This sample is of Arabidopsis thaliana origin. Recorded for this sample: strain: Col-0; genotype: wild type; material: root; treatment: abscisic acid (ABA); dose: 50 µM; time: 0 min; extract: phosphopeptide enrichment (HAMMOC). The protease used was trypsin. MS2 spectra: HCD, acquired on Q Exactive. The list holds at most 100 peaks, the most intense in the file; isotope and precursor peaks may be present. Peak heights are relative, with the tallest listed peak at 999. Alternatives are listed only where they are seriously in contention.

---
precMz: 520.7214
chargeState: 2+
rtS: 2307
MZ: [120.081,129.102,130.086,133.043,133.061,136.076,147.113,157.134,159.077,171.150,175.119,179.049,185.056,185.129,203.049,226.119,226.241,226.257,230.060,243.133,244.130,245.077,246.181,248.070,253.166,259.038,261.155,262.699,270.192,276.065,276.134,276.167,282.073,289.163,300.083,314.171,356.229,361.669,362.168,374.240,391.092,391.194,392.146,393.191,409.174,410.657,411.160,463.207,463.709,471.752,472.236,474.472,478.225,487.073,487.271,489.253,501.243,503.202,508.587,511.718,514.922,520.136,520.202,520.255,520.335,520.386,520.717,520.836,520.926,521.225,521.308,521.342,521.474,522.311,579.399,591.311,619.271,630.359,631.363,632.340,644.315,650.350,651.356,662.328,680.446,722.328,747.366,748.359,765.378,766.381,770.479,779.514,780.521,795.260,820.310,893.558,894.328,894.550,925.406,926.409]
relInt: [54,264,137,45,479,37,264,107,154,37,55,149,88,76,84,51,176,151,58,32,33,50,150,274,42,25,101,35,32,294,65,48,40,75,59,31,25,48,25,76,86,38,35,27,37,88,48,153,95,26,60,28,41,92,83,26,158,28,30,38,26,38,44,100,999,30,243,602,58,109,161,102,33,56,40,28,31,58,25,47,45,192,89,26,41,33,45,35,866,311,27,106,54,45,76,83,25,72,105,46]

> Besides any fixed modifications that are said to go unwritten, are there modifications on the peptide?
Yes, deamidation on N1 and carbamidomethylation on C2.

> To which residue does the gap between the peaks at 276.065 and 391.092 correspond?
Gap of 115.027 observed, consistent with residue mass 115.027 for aspartate (D).

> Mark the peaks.
120.08: imm. F | 129.10: y1-H2O | 130.09: y1-NH3 | 133.04: imm. C(cam) | 147.11: y1 | 245.08: int DE | 246.18: y2 | 248.07: a2 | 259.04: b2-NH3 | 261.16: y4++ | 276.07: b2 | 276.13: int FQ | 356.23: y3-H2O | 374.24: y3 | 391.09: b3 | 392.15: int DEF | 463.21: y7++ | 463.71: y7++ iso1 | 511.72: precursor-H2O++ | 520.20: int DEFQ | 520.72: precursor++ | 632.34: y5-H2O | 650.35: y5 | 651.36: y5 iso1 | 747.37: y6-H2O | 765.38: y6 | 766.38: y6 iso1 | 795.26: b6 | 894.33: b7 | 925.41: y7 | 926.41: y7 iso1

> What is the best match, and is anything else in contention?
N(deam)C(cam)DEFQVK (confidence 0.99)

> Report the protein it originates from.
Aconitate hydratase 1 (ACO1, Q42560), residues 53 to 60.